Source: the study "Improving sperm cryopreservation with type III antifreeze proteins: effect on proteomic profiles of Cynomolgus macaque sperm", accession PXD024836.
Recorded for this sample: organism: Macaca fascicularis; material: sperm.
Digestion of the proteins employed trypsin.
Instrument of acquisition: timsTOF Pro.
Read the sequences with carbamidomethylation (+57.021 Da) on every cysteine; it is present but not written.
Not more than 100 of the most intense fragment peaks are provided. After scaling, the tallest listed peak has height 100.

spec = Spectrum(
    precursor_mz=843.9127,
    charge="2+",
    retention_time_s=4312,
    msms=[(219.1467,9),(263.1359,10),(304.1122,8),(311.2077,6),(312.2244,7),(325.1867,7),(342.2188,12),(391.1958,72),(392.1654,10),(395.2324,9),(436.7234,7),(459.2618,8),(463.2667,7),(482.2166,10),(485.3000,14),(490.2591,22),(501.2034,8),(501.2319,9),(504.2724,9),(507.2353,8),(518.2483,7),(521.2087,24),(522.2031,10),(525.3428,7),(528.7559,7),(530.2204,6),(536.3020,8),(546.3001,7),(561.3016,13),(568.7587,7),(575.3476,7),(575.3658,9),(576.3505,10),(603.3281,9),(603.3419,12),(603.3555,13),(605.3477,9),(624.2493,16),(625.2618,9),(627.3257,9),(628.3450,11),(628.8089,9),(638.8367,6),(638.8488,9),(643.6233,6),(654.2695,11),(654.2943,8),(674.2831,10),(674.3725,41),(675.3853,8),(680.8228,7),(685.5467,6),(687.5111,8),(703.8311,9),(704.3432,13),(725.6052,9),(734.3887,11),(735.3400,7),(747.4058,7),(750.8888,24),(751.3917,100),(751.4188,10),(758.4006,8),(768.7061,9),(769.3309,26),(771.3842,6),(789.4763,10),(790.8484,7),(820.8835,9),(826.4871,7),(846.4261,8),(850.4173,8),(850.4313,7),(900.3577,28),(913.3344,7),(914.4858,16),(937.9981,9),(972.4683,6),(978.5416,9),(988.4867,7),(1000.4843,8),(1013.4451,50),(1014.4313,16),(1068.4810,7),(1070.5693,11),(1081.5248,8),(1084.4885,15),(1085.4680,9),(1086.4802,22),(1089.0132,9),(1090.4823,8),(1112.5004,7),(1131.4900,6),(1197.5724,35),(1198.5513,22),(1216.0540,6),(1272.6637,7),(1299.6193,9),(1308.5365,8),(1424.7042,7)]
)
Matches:
1. VYQVLAIMDFNSMR 99%
Mods: none
Molecular formula: C75H119N19O21S2
Monoisotopic mass: 1685.8269 Da
Measured neutral mass: 1685.811 Da
Peaks accounted for:
507.24  y4
654.29  y5
769.33  y6
900.36  y7
1013.45  y8
1084.49  y9
1197.57  y10
1424.70  y12
263.14  b2
391.20  b3
490.26  b4
603.36  b5
704.34  y12-NH3++